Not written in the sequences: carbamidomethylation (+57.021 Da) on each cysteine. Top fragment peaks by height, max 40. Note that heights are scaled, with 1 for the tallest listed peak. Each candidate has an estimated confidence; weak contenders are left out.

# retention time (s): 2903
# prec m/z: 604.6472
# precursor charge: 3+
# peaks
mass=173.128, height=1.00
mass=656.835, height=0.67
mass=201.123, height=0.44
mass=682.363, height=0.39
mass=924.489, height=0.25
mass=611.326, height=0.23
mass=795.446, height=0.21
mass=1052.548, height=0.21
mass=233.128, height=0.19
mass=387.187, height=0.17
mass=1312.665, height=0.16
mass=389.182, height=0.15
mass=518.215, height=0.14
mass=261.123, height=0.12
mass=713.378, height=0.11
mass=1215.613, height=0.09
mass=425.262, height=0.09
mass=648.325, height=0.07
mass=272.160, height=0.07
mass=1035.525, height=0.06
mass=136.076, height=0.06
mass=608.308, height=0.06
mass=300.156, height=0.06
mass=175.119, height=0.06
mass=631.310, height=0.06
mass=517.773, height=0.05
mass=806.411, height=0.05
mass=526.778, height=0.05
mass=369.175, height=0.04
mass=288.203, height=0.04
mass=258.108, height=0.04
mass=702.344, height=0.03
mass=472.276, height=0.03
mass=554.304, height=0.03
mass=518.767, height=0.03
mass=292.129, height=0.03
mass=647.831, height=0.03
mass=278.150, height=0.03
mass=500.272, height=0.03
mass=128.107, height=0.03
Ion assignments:
175.119	y1 +R
288.203	y2 +L
425.262	y3 +H
554.304	y4 +E
611.326	y5 +G
682.363	y6 +A
795.446	y7 +I
924.489	y8 +E
1052.548	y9 +Q
526.778	y9²⁺
1215.613	y10 +Y
608.308	y10²⁺
1312.665	y11 +P
656.835	y11²⁺
713.378	y12²⁺ +I
806.411	y14²⁺ +AD
201.123	b2 +SL
272.160	b3 +A
387.187	b4 +D
500.272	b5 +I
1035.525	y9-NH3
517.773	y9-H2O²⁺
647.831	y11-H2O²⁺
648.325	y11-NH3²⁺
369.175	b4-H2O
173.128	a2
472.276	a5
233.128	internal PY-CO
258.108	internal QE
261.123	internal PY
292.129	internal YQ
300.156	internal LAD
389.182	internal PYQ
631.310	internal PYQEI
702.344	internal PYQEIA
136.076	imm Y
Call: SLADIPYQEIAGEHLR (99%)
Precursor mass error: -0.9 ppm; Share of listed intensity explained: 96%; Protein match: Glypican-6 (GPC6, Q9Y625); Neutral mass: 1810.920 Da; Residues whose order the peaks leave open: S1-L2

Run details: The sample comes from Homo sapiens. Precursors were fragmented using HCD.